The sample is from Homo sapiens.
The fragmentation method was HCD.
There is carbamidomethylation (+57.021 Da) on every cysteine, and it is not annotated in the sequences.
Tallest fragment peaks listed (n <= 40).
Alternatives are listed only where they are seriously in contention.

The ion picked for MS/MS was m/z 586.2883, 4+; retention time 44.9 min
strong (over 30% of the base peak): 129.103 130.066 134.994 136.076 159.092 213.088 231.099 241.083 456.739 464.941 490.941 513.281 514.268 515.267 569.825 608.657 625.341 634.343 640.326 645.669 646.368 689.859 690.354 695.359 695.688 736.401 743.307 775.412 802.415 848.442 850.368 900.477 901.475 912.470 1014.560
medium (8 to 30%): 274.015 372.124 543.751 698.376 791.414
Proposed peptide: EEMEKNWQELLHETKQ(deam)RL (prob. 0.90)
Mods: deamidation on Q16
Chemical formula: C101H160N28O34S
Precursor mass error: -5.6 ppm
Intensity explained: 56%
Cleavages seen: 11 of 17
Explained peaks:
- immonium W, 159.092
- a2, 231.099
- b2-H2O, 241.083
- b3-H2O, 372.124
- y7(2+), 456.739
- y8(2+), 513.281
- y9(2+), 569.825
- y14(3+), 608.657
- y10-H2O(2+), 625.341
- y10(2+), 634.343
- y5, 646.368
- y11-NH3(2+), 689.859
- y16(3+), 695.359
- y16(3+)+i, 695.688
- y11(2+), 698.376
- b6-H2O, 743.307
- y6, 775.412
- y12(2+), 791.414
- y13(2+), 848.442
- y7, 912.470